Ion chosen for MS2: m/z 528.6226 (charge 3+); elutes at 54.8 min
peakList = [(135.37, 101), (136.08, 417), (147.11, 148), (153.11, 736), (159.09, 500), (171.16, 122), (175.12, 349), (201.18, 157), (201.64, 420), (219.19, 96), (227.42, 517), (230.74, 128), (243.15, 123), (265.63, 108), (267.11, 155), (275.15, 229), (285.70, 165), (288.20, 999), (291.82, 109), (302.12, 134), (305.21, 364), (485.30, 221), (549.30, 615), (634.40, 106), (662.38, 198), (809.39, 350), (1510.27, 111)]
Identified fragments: {"175.12": "y(1)+", "288.20": "y(2)+", "809.39": "y(6)+", "549.30": "b(2)+", "662.38": "b(3)+", "485.30": "b(2)-CH4SO+", "634.40": "a(3)+", "302.12": "internal-WD", "136.08": "imm(Y)", "159.09": "imm(W)"}
Peptide candidates: {"[iTRAQ8plex]-PM[Oxidation]ILGYWDIR": 0.99}
PTMs: an iTRAQ 8-plex tag on the N-terminus and oxidation on M2 | Elemental formula: C67[13C]7H114N17[15N]O18S | Monoisotopic mass: 1582.8484 Da | Mass error: -1.6 ppm | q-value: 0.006 | Measured neutral mass: 1582.846 Da | Order not fixed by the main ion series: P1-M2, G5-D8

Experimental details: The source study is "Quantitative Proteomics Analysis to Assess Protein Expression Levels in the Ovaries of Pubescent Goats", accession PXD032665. Organism(s): Capra hircus. The study compares ovarian protein abundance between prepubertal and pubertal goats of an indigenous breed to find proteins linked to puberty onset. Left ovaries from three prepubertal and three pubertal goats were labelled with iTRAQ, pooled and analysed together by LC-MS/MS. Proteins were digested with trypsin. MS/MS acquired on Q Exactive HF.